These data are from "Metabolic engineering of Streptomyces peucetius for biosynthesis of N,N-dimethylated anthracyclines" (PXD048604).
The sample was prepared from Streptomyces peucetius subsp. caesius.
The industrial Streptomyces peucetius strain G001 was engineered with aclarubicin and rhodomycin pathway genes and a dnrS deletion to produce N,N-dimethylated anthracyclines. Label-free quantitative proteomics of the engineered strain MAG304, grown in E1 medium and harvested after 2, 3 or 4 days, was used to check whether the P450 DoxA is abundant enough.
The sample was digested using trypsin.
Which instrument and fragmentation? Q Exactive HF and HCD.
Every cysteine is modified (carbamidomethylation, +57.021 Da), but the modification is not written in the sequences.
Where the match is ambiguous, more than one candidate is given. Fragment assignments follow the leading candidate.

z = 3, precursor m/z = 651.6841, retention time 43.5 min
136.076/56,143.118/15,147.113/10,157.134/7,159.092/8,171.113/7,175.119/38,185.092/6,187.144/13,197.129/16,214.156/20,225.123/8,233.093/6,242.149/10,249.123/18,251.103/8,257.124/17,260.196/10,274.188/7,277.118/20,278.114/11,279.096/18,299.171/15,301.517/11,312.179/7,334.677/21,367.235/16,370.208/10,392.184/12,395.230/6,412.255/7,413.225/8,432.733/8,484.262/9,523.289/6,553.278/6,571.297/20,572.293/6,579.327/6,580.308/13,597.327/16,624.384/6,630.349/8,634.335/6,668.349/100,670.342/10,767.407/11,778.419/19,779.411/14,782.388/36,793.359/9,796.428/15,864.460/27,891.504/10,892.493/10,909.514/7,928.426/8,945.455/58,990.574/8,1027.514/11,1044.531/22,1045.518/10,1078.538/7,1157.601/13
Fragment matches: y1 = 175.119, y2 = 312.179, y3 = 413.225, y4 = 484.262, y5 = 571.297, y6 = 668.349, y6++ = 334.677, y7 = 782.388, y8 = 945.455, y9 = 1044.531, y10 = 1157.601, b2 = 242.149, b3 = 299.171, b4 = 412.255, b6 = 597.327, b8 = 796.428, b9 = 909.514, y5-H2O = 553.278, y8-NH3 = 928.426, y11-H2O++ = 634.335, y12-NH3++ = 670.342, b2-NH3 = 225.123, b4-NH3 = 395.230, b5-NH3 = 523.289, b6-H2O = 579.327, b6-NH3 = 580.308, b8-H2O = 778.419, b8-NH3 = 779.411, b9-H2O = 891.504, b9-NH3 = 892.493, b10-H2O = 990.574, a2 = 214.156, LG-CO internal = 143.118, LG internal = 171.113, PS internal = 185.092, QGA internal = 257.124, YN internal = 278.114, LQGA internal = 370.208, Y immonium = 136.076
Leading candidate: QLGLQGAQLVYNPSATHR (firm)
PTMs: none
Calculated mass: 1952.0228 Da
Matched intensity: 70%
Cleavages seen: 14 of 17
Protein's organism: Streptomyces peucetius